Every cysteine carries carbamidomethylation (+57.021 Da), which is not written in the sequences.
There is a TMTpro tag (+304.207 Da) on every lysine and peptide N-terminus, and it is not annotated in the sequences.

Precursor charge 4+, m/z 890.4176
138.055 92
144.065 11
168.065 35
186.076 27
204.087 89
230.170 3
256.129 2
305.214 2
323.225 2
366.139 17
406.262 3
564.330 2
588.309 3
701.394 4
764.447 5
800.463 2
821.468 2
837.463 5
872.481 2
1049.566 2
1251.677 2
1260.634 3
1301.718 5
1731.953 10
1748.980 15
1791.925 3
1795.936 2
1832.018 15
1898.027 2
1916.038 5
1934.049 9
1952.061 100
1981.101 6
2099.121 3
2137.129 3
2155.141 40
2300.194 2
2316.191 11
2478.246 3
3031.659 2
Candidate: AN(HexNAc5Hex4Fuc1)STGTLVITNPTR, 0.90
Modified residues: an N-glycan of composition HexNAc5Hex4Fuc1 on N2; Monoisotopic mass: 3557.6414 Da; Precursor mass error: -0.0 ppm; From protein: Contactin-1 (Cntn1, Q63198); Residues: 493-506; Taxon: Rattus norvegicus; Neutral mass: 3557.641 Da; Residues the ladder does not order: A1-L7, T10-R14
Annotated peaks: 138.055 (oxonium HexNAc fragment), 144.065 (oxonium HexNAc fragment), 168.065 (oxonium HexNAc-2H2O), 186.076 (oxonium HexNAc-H2O), 204.087 (oxonium HexNAc), 305.214 (intact tag), 366.139 (oxonium HexHexNAc), 588.309 (y5), 701.394 (y6), 800.463 (y7), 1049.566 (Y1+Fuc^2+), 1748.980 (Y0), 1952.061 (Y1), 2155.141 (Y2)

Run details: Source species: Rattus norvegicus. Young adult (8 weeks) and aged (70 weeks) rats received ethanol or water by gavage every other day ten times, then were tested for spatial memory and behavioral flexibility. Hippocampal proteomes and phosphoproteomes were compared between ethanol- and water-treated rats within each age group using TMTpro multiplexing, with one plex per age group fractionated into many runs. Sample details: material: hippocampus; time: aged (70 weeks old at start); tmt mix: ethanol gavage and water gavage rats; fraction: 23. Digestion protease: trypsin. Instrument = Q Exactive HF.